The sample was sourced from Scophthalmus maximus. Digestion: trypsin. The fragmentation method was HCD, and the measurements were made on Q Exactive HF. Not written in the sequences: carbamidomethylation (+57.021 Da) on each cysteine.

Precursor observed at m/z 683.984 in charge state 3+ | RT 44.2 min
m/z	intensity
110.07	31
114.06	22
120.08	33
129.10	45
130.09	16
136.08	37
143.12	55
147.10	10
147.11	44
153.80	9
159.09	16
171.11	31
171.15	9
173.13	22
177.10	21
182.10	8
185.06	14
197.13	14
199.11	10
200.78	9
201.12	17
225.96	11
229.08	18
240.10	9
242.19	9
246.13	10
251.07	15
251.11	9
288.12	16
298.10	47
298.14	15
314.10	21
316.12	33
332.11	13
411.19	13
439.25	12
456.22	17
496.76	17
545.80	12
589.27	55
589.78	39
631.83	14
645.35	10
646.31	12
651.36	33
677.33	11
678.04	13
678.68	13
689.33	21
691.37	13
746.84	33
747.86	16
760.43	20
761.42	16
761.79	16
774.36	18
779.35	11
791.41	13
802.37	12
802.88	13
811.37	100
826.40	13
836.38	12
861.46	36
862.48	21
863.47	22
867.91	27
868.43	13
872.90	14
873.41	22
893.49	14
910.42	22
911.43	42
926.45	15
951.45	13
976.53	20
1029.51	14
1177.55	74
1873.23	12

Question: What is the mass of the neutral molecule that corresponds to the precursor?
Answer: 2048.930 Da, found by subtracting 1.00728 from the m/z and multiplying the difference by 3.

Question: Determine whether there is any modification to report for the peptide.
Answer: Yes, as follows: acetylation on the N-terminus.

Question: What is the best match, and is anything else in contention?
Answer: (+42.01)-ADSLEDSLPEEERDFQK
Chance of being right: 90%

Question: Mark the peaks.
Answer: 147.11 -> y1; 951.45 -> y7; 1177.55 -> y9; 589.27 -> y9²⁺; 689.33 -> y11²⁺; 746.84 -> y12²⁺; 811.37 -> y13²⁺; 867.91 -> y14²⁺; 911.43 -> y15²⁺; 114.06 -> b1; 229.08 -> b2; 316.12 -> b3; 129.10 -> y1-H2O; 130.09 -> y1-NH3; 802.37 -> y13-H2O²⁺; 298.10 -> b3-H2O; 411.19 -> b4-H2O; 288.12 -> a3; 314.10 -> internal EDS-H2O; 332.11 -> internal EDS; 120.08 -> imm(F); 802.88 -> y13-H2O²⁺ M+1

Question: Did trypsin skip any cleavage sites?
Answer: The number of missed sites is 1: after R13.

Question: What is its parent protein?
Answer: Uncharacterized protein (F2P81_005579, A0A6A4T6Z9), residues 2 to 18; number of other genes with the same peptide: 1.

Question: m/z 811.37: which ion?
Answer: The ion at m/z 811.37 is y13²⁺, corresponding to the last 13 residues (EDSLPEEERDFQK), charge 2+.

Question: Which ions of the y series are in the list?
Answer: y1, y7, y9, y11, y12, y13, y14 and y15.